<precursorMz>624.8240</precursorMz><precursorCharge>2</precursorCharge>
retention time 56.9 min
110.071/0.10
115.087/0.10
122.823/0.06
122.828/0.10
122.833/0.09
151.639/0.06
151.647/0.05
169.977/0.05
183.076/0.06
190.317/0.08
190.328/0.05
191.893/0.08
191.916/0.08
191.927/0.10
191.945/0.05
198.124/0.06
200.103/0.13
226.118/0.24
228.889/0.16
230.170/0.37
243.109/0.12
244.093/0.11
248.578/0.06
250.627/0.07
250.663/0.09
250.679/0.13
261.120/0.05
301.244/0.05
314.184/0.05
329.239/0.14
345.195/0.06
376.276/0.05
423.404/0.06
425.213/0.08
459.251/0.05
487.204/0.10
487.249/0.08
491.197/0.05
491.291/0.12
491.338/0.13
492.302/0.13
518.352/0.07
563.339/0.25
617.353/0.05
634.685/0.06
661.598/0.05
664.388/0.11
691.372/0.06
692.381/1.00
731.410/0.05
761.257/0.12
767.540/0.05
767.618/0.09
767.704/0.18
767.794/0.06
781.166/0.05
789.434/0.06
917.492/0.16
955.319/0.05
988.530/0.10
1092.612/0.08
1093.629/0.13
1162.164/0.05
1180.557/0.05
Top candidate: (+229.16)-VYAEPQAQN
Certainty: confident
Not ruled out: none
Molecular formula: C52[13C]4H86N13[15N]O18 | Theoretical neutral mass: 1247.6349 Da | Protein: Glyceraldehyde-3-phosphate dehydrogenase (gap, A0A0E3CRJ7) | Location: 78-86 | Taxon: Lacticaseibacillus rhamnosus | Termini: one end was not made by the enzyme
Fragment assignments: cleaved tag = 230.170, y2-H2O = 243.109, y2-NH3 = 244.093, y2 = 261.120, a1 = 301.244, b1 = 329.239, int(PQAQ) = 425.213, b2 = 492.302, b3 = 563.339, a4 = 664.388, b4 = 692.381, b5 = 789.434, b6 = 917.492, b7 = 988.530

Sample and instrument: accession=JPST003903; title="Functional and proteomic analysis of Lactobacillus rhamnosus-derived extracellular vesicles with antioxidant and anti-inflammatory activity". The material is from Lacticaseibacillus rhamnosus. The sample: strain: BS-Pro-8 (KCTC 15876BP); material: bacterial vesicles (extracellular vesicles and cell-derived vesicles, pooled); method: TMT 6-plex, nano-LC C18, Orbitrap Exploris 480; tmt channels: extracellular vesicles and cell-derived vesicles. Proteins were subjected to digestion with trypsin. Which fragmentation method? HCD.